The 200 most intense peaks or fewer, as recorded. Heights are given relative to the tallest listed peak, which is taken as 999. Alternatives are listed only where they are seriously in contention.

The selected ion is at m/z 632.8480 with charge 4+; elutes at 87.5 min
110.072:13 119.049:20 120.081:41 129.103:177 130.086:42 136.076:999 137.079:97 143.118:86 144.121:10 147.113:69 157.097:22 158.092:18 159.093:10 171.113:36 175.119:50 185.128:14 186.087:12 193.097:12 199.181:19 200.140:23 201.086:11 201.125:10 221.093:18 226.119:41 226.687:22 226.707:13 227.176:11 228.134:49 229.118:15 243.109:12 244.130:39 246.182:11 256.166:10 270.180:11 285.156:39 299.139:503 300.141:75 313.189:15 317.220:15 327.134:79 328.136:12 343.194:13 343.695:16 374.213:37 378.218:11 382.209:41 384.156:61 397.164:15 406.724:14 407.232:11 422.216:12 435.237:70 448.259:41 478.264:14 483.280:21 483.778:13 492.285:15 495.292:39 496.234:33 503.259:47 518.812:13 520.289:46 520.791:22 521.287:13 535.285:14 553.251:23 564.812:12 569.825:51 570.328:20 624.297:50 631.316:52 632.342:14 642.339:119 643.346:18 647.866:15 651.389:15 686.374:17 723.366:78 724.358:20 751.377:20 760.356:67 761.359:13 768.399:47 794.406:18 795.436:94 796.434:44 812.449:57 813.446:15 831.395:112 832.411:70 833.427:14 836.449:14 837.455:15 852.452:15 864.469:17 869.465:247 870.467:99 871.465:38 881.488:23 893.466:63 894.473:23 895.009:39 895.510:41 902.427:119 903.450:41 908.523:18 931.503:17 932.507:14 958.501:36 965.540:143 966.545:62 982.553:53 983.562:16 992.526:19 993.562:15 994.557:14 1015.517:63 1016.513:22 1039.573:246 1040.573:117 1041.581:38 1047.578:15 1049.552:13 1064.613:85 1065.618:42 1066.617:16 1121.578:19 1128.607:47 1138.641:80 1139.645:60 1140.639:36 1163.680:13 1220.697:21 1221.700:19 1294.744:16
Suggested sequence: YYGLDKPGLNIGVVGLGGLGHMAVK
Match probability: 0.99
Modified residues: none
Elemental formula: C116H186N30O31S
Monoisotopic mass: 2527.3621 Da
Intensity explained: 67%
Assignments: 136.076 imm(Y), 299.139 a2, 869.465 y9, 1039.573 y11, 129.103 y1-H2O, 642.339 y6, 1040.573 y11 isotope, 870.467 y9 isotope, 137.079 imm(Y) isotope, 143.118 int GL-CO, 1064.613 y22-NH3++, 1138.641 y12, 327.134 b2, 300.141 a2 isotope, 435.237 y9++, 147.113 y1, 384.156 b3, 1139.645 y12 isotope, 812.449 y8, 982.553 y10, 569.825 y12++, 228.134 int LN, 520.289 y11++, 130.086 y1-NH3, 382.209 int PGLN, 448.259 y4, 895.510 y19++ isotope, 244.130 int DK, 895.009 y19++, 495.292 int PGLNI, 285.156 int GLN, 1041.581 y11 2nd isotope, 871.465 y9 2nd isotope, 1140.639 y12 2nd isotope, 171.113 int GL, 200.140 int LN-CO, 157.097 int GV, 520.791 y11++ isotope, 1220.697 y13-NH3, 570.328 y12++ isotope, 1221.700 y13-NH3 isotope, 1121.578 b10, 643.346 y6 isotope, 221.093 int YG, 983.562 y10 isotope, 1294.744 y14, 313.189 int GVVG, 397.164 int GHMA, 317.220 y3, 813.446 y8 isotope, 229.118 int LD, 647.866 y14++, 852.452 y9-NH3, 406.724 y8++, 110.072 imm(H), 193.097 int YG-CO, 328.136 b2 isotope, 246.182 y2, 270.180 int IGV, 378.218 y7++, 256.166 int GVV, 201.125 int LD-CO, 144.121 int GL-CO isotope
Probably mixed in: GGQNGIQLLLAAEQEAQR (3+, m/z 632.67): 175.119 y1, 243.109 b3, 374.213 y3, 503.259 y4, 631.316 y5, 760.356 y6, 768.399 b8, 831.395 y7, 881.488 b9, 902.427 y8, 1015.517 y9, 1128.607 y10

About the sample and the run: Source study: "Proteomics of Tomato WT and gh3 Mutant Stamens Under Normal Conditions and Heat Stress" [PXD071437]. The sample was prepared from Solanum lycopersicum. Recorded for this sample: strain: Micro-Tom; material: stamens from 10 mm floral buds. Proteolysis was carried out with trypsin. Instrument used: Q Exactive.